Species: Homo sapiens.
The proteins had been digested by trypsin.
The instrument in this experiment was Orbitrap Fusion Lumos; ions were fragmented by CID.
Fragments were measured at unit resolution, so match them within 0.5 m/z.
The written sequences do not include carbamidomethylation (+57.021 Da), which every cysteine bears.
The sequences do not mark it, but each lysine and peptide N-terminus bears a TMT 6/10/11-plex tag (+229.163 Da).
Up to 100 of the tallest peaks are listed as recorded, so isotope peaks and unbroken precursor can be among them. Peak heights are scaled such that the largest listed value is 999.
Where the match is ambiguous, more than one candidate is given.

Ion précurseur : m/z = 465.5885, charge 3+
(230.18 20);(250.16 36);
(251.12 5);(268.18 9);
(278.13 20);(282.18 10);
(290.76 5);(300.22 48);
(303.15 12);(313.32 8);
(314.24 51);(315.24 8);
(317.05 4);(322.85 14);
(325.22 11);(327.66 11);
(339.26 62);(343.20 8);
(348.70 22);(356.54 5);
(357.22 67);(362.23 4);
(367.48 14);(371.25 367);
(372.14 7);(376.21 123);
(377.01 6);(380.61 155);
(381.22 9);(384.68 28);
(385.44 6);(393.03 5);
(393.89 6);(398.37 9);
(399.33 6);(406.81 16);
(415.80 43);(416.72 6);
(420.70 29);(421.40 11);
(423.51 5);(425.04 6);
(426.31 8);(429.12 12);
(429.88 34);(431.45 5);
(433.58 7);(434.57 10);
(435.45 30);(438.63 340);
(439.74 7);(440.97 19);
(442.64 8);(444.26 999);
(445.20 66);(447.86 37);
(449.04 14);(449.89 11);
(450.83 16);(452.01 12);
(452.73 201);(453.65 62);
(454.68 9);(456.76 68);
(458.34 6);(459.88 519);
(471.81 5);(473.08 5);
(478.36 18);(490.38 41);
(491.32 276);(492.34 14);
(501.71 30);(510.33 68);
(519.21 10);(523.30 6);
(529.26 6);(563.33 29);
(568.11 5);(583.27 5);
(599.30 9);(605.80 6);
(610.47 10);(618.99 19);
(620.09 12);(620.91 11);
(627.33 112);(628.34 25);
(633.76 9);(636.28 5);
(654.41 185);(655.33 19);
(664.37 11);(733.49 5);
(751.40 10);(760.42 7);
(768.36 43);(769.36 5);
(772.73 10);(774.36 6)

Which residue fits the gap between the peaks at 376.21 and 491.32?
A difference of 115.11 is observed; it matches aspartate (D), residue mass 115.03.

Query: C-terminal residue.
Residue: lysine (K).

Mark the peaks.
mz,ion
376.21,y(1) +K
491.32,y(2) +D
654.41,y(3) +Y
768.36,y(4) +N
384.68,y(4) 2+
490.38,b(2) +IM[+15.9949]
627.33,b(3) +H
314.24,b(3) 2+
371.25,b(4) 2+ +N
452.73,b(5) 2+ +Y
510.33,b(6) 2+ +D
459.88,prec-H2O 3+
492.34,y(2) M+1
628.34,b(3) M+1
655.33,y(3) M+1
769.36,y(4) M+1

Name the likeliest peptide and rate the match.
IM[+15.9949]HNYDK
Estimated probability: 95%

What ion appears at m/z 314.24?
The peak at m/z 314.24 is b(3) 2+: the first 3 residues (IMH), charge 2+.

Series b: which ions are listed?
b2, b3, b4, b5 and b6.

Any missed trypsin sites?
None.